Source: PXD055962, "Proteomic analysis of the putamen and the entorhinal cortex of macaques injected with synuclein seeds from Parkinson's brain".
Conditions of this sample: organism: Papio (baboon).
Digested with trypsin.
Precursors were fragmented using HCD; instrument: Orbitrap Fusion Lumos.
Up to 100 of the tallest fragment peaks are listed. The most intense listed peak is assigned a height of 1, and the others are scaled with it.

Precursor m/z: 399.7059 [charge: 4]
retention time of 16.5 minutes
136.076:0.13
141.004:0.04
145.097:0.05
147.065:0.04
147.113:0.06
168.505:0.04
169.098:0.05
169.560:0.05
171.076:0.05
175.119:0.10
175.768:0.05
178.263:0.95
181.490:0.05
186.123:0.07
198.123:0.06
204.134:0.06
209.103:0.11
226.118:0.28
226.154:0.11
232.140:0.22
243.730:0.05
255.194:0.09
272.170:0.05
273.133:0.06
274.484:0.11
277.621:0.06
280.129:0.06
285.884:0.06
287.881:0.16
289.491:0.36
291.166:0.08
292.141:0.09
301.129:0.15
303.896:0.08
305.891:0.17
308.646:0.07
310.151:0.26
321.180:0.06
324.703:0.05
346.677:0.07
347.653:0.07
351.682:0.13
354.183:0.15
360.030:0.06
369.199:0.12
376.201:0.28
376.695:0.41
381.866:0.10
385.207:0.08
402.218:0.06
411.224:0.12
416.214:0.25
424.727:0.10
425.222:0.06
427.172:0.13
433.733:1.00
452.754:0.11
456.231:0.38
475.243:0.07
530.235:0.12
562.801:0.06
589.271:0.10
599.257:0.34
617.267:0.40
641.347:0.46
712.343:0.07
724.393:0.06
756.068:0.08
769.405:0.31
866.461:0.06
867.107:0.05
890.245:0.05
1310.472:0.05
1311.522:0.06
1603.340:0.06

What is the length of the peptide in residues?
A total of 14 residues.

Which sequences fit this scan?
TAHYGSLPQK(cam)SHGR, probable

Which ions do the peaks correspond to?
175.119	y1
232.140	y2
369.199	y3
456.231	y4
641.347	y5
321.180	y5(2+)
769.405	y6
385.207	y6(2+)
866.461	y7
433.733	y7(2+)
289.491	y7(3+)
475.243	y12(3+)
310.151	b3
530.235	b5
617.267	b6
376.201	y6-H2O(2+)
376.695	y6-NH3(2+)
424.727	y7-H2O(2+)
425.222	y7-NH3(2+)
292.141	b3-H2O
599.257	b6-H2O
712.343	b7-H2O
145.097	a2
589.271	a6
198.123	internal PQ-CO
209.103	internal AH
226.118	internal PQ
273.133	internal HY-CO
301.129	internal HY
136.076	imm Y

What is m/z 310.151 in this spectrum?
Ion b3 is the peak at m/z 310.151: the first 3 residues (TAH), charge 1+.